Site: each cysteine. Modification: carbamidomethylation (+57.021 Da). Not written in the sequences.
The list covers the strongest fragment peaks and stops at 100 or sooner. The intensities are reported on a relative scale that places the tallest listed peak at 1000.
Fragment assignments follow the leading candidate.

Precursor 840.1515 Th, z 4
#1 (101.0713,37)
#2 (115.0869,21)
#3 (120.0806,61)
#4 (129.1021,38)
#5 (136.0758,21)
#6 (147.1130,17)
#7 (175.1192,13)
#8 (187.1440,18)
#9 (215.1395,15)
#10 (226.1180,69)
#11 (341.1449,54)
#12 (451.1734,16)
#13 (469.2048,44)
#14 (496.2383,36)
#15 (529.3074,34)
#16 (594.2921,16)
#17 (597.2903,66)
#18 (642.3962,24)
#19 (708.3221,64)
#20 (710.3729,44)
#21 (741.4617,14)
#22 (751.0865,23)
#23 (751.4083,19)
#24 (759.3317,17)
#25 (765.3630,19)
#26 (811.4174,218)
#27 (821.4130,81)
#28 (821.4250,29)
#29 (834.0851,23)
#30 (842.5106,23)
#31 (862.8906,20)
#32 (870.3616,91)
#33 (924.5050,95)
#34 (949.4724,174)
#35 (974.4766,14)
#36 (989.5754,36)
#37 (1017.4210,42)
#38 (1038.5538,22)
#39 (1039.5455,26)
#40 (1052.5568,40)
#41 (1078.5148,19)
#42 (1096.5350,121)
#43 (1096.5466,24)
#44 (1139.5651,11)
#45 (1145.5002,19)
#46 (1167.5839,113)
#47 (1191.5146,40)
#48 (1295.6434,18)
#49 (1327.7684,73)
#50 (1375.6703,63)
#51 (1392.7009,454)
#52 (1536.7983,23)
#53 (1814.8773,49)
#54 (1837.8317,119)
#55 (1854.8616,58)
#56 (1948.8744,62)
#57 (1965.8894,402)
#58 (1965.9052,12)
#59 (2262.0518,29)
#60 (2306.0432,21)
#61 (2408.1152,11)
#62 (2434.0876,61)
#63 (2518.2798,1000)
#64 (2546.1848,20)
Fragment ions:
147.11	y1 +K
496.24	y4 +GYE
597.29	y5 +T
710.37	y6 +I
811.42	y7 +T
924.51	y8 +I
1052.56	y9 +Q
1167.58	y10 +D
1295.64	y11 +Q
1392.70	y12 +P
2262.05	y20
594.29	b5
708.32	b6 +N
821.41	b7 +I
949.47	b8 +Q
1096.55	b9 +F
1837.83	b16
1965.89	b17 +Q
2306.04	b20 +PQD
2434.09	b21 +Q
129.10	y1-H2O
1375.67	y12-NH3
1078.51	b9-H2O
1948.87	b17-NH3
215.14	a2
226.12	internal QP
341.14	internal PQD
469.20	internal QPQD
101.07	Imm-Q
120.08	Imm-F
136.08	Imm-Y
Putative peptide: LEHDVNIQFPDKDDGNQPQDQITITGYEK (confidence 99%)
PTMs: none; Theoretical neutral mass: 3356.5797 Da; Share of listed intensity explained: 56%; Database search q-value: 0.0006; Protein match: Vigilin (HDLBP, Q00341); Organism: Homo sapiens; Measured neutral mass: 3356.577 Da; Order not fixed by the main ion series: L1-V5, P10-N16, G26-E28

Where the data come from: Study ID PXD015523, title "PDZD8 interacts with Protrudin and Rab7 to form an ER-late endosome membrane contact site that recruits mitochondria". Sample source (organism): Homo sapiens. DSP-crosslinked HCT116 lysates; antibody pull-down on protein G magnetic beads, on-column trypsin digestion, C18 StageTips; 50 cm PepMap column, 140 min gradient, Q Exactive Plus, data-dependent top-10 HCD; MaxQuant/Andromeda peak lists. The protease here was trypsin. Mass spectrometer used: Q Exactive Plus. The peak lists were processed by MaxQuant, which moves fragments of known charge to their 1+ m/z.